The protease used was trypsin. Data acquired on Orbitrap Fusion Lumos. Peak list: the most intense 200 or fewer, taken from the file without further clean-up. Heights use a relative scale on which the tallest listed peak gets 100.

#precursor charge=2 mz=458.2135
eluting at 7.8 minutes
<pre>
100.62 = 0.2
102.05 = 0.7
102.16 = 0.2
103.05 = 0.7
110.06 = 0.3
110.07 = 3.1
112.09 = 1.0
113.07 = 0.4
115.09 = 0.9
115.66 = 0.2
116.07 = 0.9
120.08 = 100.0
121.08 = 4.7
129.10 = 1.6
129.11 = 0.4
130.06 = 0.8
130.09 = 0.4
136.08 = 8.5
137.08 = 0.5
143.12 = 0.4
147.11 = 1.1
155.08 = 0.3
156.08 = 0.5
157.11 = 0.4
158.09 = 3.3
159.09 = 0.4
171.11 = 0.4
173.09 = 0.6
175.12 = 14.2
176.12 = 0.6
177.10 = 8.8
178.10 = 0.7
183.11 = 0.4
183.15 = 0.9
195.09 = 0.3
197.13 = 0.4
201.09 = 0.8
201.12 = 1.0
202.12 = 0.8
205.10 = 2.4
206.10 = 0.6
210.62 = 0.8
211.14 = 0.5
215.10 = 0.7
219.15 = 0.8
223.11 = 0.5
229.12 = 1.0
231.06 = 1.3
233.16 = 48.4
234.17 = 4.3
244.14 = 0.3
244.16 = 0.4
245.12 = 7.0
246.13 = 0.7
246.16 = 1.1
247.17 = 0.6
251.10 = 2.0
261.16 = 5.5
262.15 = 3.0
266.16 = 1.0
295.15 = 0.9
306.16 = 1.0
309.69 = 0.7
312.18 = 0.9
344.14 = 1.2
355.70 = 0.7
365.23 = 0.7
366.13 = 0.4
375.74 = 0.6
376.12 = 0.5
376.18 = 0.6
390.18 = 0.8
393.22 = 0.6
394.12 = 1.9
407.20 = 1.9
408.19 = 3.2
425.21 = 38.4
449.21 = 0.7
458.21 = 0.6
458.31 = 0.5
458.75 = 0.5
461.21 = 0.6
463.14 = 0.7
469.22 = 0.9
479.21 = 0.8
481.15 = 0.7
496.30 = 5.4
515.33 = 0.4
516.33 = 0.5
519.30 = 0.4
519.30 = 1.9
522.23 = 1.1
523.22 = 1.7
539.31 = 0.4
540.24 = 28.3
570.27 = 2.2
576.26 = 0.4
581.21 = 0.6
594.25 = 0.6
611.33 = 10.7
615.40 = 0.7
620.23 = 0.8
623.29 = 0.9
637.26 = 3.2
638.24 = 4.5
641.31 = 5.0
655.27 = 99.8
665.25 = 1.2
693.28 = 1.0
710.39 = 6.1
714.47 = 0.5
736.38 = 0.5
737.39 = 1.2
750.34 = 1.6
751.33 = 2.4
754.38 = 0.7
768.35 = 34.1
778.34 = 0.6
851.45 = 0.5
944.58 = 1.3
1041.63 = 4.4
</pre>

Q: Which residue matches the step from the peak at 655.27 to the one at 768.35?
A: Observed difference: 113.08. Matching residue: leucine or isoleucine (L/I). Residue mass: 113.08.

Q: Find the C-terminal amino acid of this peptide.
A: Arginine, symbol R.

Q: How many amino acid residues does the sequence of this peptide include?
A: 7 residues in total.

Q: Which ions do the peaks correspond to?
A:
112.09 → immonium R-NH3
120.08 → immonium F
121.08 → immonium F M+1
129.11 → immonium R
136.08 → immonium Y
137.08 → immonium Y M+1
157.11 → y1-H2O
158.09 → y1-NH3
175.12 → y1
176.12 → y1 M+1
201.12 → int. LD-CO
223.11 → int. YS-CO
229.12 → int. LD
231.06 → int. DD
233.16 → a2
234.17 → a2 M+1
244.14 → y2-H2O
245.12 → y2-NH3
246.13 → y2-NH3 M+1
251.10 → int. YS
261.16 → b2
262.15 → y2
344.14 → int. LDD
366.13 → int. DYS
376.18 → b3
394.12 → int. DDY
407.20 → y3-H2O
408.19 → y3-NH3
425.21 → y3
481.15 → int. DDYS
522.23 → y4-H2O
523.22 → y4-NH3
540.24 → y4
637.26 → y5-H2O
638.24 → y5-NH3
655.27 → y5
750.34 → y6-H2O
751.33 → y6-NH3
768.35 → y6

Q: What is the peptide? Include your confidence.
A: FLDDYSR (99%)

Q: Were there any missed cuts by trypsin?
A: No missed cleavages.

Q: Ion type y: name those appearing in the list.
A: y1, y2, y3, y4, y5 and y6.

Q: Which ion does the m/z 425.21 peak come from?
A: m/z: 425.21 | Ion: y3 | Description: the last 3 residues (YSR), charge 1+